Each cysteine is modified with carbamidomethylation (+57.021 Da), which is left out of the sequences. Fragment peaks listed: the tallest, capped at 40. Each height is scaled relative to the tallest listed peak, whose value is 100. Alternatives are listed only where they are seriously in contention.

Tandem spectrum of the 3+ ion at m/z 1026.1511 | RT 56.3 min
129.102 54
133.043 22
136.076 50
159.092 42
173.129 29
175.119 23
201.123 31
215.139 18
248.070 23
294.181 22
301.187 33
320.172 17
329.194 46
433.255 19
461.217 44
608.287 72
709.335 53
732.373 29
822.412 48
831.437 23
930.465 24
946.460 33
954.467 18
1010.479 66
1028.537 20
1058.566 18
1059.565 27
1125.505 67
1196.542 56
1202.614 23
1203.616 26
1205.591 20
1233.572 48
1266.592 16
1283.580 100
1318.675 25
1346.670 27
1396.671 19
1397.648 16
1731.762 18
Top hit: YRLPSN[+0.9840]VDQ[+0.9840]SALSCSLSADGMLTFCGPK
Confidence in the match: fairly high, 90%
Other possibilities: none found
Theoretical neutral mass: 3075.3988 Da
Share of listed intensity explained: 72%
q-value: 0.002
Taxon: Homo sapiens
Observed mass: 3075.431 Da
Order not fixed by the main ion series: Y1-R2, P4-N6, Q9-A11, S13-S15, G20-M21, G26-K28
Peak labels: 129.102: y1-H2O | 133.043: C(cam) immonium | 136.076: Y immonium | 173.129: int. LS-CO | 201.123: int. LS | 215.139: int. LT | 248.070: int. SC | 301.187: y3 | 320.172: b2 | 433.255: b3 | 461.217: y4 | 608.287: y5 | 709.335: y6 | 732.373: b6 | 822.412: y7 | 831.437: b7 | 946.460: b8 | 1010.479: y9 | 1125.505: y10 | 1196.542: y11 | 1233.572: b11 | 1283.580: y12 | 1346.670: b12 | 1396.671: y13

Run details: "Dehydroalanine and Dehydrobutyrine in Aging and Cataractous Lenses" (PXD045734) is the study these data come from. The sample derives from Homo sapiens. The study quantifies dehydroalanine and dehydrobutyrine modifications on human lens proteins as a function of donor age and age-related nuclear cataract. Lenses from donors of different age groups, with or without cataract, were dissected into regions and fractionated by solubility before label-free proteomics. Sample details: material: lens fiber cells; extract: urea-insoluble fraction; lens region: outer nucleus. Digest: trypsin. The instrument was Q Exactive, and the fragmentation method was HCD.